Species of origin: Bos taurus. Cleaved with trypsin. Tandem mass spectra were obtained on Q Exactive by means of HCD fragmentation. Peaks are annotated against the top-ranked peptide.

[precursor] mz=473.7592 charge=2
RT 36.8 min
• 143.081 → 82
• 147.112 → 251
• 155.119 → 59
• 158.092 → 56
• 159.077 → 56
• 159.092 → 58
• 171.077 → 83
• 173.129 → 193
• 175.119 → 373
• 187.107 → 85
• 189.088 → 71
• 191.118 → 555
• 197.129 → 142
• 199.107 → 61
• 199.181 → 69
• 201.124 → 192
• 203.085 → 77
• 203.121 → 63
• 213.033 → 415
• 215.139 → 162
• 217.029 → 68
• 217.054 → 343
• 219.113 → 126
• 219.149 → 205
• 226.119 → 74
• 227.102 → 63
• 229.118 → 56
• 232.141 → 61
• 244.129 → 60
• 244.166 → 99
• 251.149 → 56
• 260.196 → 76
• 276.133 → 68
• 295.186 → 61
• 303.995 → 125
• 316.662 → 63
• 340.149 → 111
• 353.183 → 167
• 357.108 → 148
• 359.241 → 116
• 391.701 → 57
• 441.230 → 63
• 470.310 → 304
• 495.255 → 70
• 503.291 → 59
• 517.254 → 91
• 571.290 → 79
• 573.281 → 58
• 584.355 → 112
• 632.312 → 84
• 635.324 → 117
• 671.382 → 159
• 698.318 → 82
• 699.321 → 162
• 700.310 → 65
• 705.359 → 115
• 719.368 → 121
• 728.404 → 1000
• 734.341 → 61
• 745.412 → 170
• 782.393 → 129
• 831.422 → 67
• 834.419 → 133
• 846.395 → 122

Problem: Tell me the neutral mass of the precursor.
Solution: Using (m/z − 1.00728) × 2, the mass is 945.504 Da.

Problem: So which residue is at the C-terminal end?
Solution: Residue: arginine (R).

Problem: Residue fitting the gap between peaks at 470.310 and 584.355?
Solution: The match is asparagine (N): gap 114.045, residue mass 114.043.

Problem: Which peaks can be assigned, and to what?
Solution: 158.092 y1-NH3 | 175.119 y1 | 191.118 a2 | 219.113 b2 | 276.133 b3 | 470.310 y4 | 584.355 y5 | 671.382 y6 | 728.404 y7

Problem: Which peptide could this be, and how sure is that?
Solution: AFGSNPVVR
Confidence: secure